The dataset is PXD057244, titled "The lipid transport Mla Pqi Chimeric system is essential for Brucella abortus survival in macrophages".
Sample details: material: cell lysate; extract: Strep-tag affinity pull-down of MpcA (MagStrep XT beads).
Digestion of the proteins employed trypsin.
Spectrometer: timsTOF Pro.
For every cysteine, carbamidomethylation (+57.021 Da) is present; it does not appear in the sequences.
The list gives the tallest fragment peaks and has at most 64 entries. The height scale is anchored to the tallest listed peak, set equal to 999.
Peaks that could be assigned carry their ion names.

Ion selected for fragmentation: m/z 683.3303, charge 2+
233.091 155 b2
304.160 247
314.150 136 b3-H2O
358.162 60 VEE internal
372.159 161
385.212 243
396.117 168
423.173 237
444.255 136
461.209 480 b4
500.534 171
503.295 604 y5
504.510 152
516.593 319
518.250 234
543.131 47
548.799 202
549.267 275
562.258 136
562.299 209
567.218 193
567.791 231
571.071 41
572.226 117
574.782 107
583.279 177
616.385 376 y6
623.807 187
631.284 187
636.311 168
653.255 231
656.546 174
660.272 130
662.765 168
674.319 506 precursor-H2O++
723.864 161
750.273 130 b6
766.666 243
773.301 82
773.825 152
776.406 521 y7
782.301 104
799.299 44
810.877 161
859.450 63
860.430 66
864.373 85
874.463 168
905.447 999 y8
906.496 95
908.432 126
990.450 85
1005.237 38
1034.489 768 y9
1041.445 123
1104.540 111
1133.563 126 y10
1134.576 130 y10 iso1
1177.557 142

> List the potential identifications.
MTVEECIAGVTR
Assignment confidence: 99%

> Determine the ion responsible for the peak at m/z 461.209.
The peak at m/z 461.209 is assigned to b4, which represents the first 4 residues (MTVE), charge 1+.

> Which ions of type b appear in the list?
b2, b4 and b6.

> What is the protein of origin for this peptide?
Imidazolonepropionase (hutI, Q579E7), residues 342 to 353.

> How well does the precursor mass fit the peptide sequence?
m/z (calc) = 683.3287; error = +2.4 ppm.